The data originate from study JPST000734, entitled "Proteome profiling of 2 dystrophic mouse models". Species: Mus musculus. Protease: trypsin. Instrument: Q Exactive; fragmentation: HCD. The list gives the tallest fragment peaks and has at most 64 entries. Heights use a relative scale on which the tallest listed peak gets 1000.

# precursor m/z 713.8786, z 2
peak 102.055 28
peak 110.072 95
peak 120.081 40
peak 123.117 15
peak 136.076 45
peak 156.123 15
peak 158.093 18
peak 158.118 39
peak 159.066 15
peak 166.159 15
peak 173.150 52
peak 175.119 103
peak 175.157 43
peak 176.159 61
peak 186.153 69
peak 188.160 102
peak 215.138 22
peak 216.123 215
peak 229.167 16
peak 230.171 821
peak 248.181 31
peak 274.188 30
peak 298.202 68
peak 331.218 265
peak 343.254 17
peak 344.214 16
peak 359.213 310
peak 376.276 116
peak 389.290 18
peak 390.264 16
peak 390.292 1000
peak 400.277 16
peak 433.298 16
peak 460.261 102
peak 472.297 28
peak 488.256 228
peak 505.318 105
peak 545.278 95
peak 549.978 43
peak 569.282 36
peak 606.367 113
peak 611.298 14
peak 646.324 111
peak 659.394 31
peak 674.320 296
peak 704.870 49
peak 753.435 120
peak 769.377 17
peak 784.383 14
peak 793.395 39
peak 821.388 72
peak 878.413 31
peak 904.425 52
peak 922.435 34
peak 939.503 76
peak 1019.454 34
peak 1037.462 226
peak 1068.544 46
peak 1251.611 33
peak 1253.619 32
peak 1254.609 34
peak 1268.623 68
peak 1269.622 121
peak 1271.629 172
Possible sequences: unknown